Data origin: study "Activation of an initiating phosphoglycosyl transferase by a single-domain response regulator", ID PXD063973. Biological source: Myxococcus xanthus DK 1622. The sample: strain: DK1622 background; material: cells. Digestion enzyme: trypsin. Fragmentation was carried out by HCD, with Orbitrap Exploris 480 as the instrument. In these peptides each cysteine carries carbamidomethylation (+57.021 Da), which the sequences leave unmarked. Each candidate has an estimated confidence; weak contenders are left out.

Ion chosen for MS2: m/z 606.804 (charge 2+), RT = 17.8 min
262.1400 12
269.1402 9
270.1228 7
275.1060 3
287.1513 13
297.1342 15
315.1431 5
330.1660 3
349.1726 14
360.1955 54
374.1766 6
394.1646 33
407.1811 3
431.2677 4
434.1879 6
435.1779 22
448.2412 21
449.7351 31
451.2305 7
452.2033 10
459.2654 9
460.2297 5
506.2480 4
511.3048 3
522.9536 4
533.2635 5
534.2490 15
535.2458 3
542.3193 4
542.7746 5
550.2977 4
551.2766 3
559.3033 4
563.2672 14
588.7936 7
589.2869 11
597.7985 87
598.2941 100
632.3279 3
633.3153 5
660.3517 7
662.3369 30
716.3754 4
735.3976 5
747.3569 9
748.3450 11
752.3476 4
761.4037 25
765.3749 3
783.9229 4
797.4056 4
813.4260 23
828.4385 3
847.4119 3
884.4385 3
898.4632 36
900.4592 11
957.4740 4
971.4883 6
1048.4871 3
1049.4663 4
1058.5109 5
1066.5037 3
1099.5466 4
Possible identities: {"QWHVVDVSDK": "99%"}
Chemical formula: C54H81N15O17
Calculated mass: 1211.5935 Da
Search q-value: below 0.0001
Organism: Myxococcus xanthus
What each peak is: 262.1400 [y2] | 287.1513 [a2] | 297.1342 [b2-H2O] | 315.1431 [b2] | 349.1726 [y3] | 435.1779 [b3-NH3] | 448.2412 [y4] | 449.7351 [y8^2] | 451.2305 [int HVVD] | 452.2033 [b3] | 533.2635 [b4-H2O] | 534.2490 [b4-NH3] | 542.7746 [y9^2] | 551.2766 [b4] | 563.2672 [y5] | 597.7985 [precursor-H2O^2] | 598.2941 [precursor-NH3^2] | 632.3279 [b5-H2O] | 633.3153 [b5-NH3] | 662.3369 [y6] | 747.3569 [b6-H2O] | 748.3450 [b6-NH3] | 761.4037 [y7] | 765.3749 [b6] | 847.4119 [b7-NH3] | 898.4632 [y8] | 1048.4871 [b9-H2O] | 1049.4663 [b9-NH3] | 1066.5037 [b9]
Further peaks fit a co-eluting peptide: LGAASPGPQTWK (2+, m/z 606.82): 716.3754 [y6] | 813.4260 [y7] | 900.4592 [y8] | 971.4883 [y9] | 1099.5466 [y11]